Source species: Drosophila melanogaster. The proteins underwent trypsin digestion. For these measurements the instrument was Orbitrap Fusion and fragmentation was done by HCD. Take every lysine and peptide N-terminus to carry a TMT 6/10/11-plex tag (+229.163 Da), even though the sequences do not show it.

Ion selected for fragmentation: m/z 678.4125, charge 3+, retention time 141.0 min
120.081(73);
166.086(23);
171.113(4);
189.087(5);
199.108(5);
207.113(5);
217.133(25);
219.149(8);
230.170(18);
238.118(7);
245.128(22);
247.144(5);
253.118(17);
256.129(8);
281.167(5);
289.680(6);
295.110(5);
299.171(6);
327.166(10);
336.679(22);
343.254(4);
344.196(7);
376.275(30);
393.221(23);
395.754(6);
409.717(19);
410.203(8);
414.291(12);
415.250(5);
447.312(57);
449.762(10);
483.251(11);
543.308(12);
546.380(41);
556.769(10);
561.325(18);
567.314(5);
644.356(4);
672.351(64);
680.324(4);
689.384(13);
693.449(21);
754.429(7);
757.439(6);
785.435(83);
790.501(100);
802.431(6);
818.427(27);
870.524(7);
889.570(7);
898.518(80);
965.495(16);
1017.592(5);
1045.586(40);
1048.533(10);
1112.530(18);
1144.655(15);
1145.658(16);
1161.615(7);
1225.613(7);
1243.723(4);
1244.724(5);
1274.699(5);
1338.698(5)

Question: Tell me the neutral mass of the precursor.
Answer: 2032.216 Da, which is the difference m/z − 1.00728 multiplied by 3.

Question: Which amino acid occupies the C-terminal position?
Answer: Lysine, symbol K.

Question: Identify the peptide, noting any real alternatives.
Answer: GQQELLFVVPFVAK
ID confidence: very high

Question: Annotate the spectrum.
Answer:
120.081 imm F
171.113 int. VA
217.133 int. PF-CO
219.149 int. FV-CO
230.170 intact tag
245.128 int. PF
247.144 int. FV
344.196 int. VPF
376.275 y1
395.754 y5++
415.250 b2
447.312 y2
543.308 b3
546.380 y3
644.356 a4
672.351 b4
693.449 y4
757.439 a5
785.435 b5
790.501 y5
870.524 a6
889.570 y6
898.518 b6
1017.592 a7
1045.586 b7
1144.655 b8
1145.658 b8 iso1
1243.723 b9
1244.724 b9 iso1